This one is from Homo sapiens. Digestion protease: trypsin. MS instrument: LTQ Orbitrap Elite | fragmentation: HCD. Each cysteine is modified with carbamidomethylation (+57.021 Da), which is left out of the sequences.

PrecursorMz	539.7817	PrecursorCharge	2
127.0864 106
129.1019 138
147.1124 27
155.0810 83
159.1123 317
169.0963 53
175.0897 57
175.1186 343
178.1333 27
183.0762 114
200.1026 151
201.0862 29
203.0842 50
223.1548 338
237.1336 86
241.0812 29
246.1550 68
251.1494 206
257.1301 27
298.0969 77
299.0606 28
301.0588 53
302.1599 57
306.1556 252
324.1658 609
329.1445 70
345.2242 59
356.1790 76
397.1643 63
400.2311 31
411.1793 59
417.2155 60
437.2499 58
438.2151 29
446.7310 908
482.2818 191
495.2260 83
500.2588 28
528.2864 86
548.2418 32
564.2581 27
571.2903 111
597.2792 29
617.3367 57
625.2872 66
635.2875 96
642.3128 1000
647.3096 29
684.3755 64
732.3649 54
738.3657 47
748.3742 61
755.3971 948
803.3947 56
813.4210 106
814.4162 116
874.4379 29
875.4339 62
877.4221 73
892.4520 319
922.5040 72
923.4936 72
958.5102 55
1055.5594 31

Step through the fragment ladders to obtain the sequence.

Precursor m/z 539.7817, charge 2+, neutral mass 1077.549 Da.

y series | from C-terminus | start H2O + H+ (19.018):
y1 175.1186: +156.1008 = R
y2 246.1550: +71.0364 = A
y3 345.2242: +99.0692 = V
y4 482.2818: +137.0576 = H
y5 642.3128: +160.0310 = C(+57.02)
y6 755.3971: +113.0843 = L/I
y7 892.4520: +137.0549 = H
The whole peptide (MH+) lies 186.10 above the last y ion, matching a gap that may be S + V (this step gives no order)

The b series is read from the N-terminus and starts from a proton (1.007):
b ion 324.1658: +323.1585 = a gap of unknown composition
b ion 437.2499: +113.0841 = L/I
b ion 597.2792: +160.0293 = C(+57.02)

Reading, N- to C-terminus: (186.10 Da)HLCHVAR (unresolved stretches are given as masses). Each L may be isoleucine.

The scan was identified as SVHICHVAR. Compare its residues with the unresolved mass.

- SV: calculated 186.100, observed 186.10
The whole peptide comes to 1077.550 Da, against 1077.549 measured.

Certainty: 0.99
Explained peaks: 175.1186 (y1), 246.1550 (y2), 345.2242 (y3), 482.2818 (y4), 642.3128 (y5), 755.3971 (y6), 892.4520 (y7), 446.7310 (y7²⁺), 324.1658 (b3), 437.2499 (b4), 597.2792 (b5), 625.2872 (y5-NH3), 738.3657 (y6-NH3), 875.4339 (y7-NH3), 438.2151 (y7-NH3²⁺), 169.0963 (b2-H2O), 306.1556 (b3-H2O), 159.1123 (a2), 223.1548 (HI-CO internal), 237.1336 (VH internal), 251.1494 (HI internal), 298.0969 (CH internal), 397.1643 (CHV internal), 411.1793 (HIC internal), 548.2418 (HICH internal)